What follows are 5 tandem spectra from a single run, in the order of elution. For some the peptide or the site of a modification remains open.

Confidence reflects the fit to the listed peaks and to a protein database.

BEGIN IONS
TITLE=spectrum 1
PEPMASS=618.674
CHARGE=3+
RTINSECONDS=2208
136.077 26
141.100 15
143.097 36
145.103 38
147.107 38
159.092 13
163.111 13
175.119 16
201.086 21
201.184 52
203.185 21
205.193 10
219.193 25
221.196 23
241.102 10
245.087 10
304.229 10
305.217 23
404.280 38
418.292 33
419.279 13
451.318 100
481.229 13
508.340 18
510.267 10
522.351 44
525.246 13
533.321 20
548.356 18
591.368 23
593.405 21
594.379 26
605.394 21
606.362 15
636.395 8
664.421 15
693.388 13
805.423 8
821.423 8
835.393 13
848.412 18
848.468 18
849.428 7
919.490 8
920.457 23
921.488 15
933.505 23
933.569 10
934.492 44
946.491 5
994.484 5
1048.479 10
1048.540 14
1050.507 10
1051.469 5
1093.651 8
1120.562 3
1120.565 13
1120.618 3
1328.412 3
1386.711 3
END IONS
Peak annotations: none made
First choice: none found

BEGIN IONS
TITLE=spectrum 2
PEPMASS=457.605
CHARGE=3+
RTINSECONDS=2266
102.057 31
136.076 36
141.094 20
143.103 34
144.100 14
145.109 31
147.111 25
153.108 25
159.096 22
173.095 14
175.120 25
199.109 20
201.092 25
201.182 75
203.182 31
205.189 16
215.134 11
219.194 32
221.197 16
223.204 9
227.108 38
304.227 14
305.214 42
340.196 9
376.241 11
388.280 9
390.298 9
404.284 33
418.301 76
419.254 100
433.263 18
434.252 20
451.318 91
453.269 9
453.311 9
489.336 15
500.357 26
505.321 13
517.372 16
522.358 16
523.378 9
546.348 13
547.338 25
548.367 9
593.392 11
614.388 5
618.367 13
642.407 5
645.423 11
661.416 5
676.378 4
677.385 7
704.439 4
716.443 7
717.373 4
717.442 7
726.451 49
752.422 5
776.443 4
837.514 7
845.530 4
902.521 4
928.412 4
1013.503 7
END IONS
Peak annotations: none made
First choice: unknown

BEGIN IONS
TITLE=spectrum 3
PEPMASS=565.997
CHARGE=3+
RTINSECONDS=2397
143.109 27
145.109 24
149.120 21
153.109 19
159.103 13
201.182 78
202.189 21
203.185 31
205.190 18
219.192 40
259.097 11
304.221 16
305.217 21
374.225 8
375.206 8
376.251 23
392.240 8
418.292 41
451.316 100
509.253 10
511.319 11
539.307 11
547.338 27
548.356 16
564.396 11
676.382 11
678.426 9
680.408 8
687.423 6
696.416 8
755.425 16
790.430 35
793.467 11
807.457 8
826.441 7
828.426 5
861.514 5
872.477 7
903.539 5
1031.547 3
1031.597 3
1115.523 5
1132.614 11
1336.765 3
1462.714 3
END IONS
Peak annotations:
mz,ion
451.316,y_1
564.396,y_2
793.467,y_4
418.292,b_1
547.338,b_2
676.382,b_3
790.430,b_4
1132.614,y_7-NH3
First choice: (+304.21)-LEENIDNIK(+304.21)
Chance of being right: 95%
Competing matches: none

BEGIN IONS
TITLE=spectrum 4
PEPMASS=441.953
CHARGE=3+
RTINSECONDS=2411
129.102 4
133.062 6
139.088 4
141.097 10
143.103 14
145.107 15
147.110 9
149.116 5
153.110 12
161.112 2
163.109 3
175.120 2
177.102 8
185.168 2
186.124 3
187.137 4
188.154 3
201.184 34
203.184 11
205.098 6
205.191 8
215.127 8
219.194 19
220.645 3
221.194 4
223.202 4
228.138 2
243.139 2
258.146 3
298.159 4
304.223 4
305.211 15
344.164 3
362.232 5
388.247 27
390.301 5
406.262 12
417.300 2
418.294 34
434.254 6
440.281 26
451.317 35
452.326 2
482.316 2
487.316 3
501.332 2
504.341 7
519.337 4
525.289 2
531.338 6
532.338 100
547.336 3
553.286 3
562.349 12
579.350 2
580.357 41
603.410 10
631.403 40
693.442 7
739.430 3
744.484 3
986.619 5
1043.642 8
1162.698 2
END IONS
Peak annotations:
mz,ion
451.317,y_1
580.357,y_2
693.442,y_3
631.403,b_4
744.484,b_5
562.349,y_2-H2O
603.410,a_4
305.211,whole tag
First choice: (+304.21)-VIGGLEK(+304.21)
Chance of being right: 30%
Competing matches: none

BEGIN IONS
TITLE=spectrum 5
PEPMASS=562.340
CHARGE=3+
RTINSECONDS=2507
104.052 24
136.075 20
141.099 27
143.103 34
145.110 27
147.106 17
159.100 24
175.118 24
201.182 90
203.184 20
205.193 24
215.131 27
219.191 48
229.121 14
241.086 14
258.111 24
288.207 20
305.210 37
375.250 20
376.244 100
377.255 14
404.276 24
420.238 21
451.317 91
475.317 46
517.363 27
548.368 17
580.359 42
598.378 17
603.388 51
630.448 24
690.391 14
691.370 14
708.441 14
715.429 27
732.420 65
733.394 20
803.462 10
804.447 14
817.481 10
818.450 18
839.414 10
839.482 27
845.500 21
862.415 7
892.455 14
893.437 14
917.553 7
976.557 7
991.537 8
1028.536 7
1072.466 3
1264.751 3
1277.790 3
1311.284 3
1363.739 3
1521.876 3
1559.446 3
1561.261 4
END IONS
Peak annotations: none made
First choice: not identified

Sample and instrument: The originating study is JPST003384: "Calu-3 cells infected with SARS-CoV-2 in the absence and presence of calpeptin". Species sampled: Homo sapiens. Conditions of this sample: strain: Calu-3; material: cells. Digestion protease: trypsin. Instrument: TripleTOF 5600.